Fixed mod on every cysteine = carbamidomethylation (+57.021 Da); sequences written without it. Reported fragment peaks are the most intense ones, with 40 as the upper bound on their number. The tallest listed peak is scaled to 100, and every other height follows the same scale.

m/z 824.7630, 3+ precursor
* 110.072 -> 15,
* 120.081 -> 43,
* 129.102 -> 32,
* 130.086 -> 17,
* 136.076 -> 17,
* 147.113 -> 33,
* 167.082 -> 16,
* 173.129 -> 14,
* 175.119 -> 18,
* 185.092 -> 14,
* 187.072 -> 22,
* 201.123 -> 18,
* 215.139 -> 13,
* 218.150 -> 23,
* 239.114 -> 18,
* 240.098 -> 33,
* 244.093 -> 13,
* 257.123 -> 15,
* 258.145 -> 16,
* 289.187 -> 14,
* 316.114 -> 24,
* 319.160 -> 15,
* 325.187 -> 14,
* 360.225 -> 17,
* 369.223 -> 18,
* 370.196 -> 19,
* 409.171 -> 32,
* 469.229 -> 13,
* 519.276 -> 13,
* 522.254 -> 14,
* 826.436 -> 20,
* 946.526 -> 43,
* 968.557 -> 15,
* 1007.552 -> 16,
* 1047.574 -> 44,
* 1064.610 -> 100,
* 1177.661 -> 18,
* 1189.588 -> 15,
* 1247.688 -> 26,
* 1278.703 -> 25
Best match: QQLTQQLTQLTHDYDSLVAAAK (90%)
Modifications: none
Theoretical neutral mass: 2471.2656 Da
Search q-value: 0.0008
Source protein: Spectrin beta chain, non-erythrocytic 1 (LOC118278469, A0A9R0E5Y1)
Organism: Spodoptera frugiperda
Precursor neutral mass: 2471.267 Da
Matched peaks: 147.11 is y1 +K; 218.15 is y2 +A; 289.19 is y3 +A; 360.23 is y4 +A; 1189.59 is y11; 257.12 is b2 +QQ; 129.10 is y1-H2O; 130.09 is y1-NH3; 201.12 is y2-NH3; 239.11 is b2-H2O; 240.10 is b2-NH3; 110.07 is imm. H; 136.08 is imm. Y

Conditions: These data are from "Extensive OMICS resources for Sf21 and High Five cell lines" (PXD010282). Species in the dataset: Spodoptera frugiperda and Trichoplusia ni. Recorded for this sample: strain: Sf21; material: cells; extract: tryptic peptides, high pH reversed-phase prefractionated; method: MaxQuant Andromeda peak list, HCD FTMS. Enzyme used for proteolysis: trypsin. Multiply charged fragments may be listed at their singly charged m/z, since the data were charge-deconvoluted.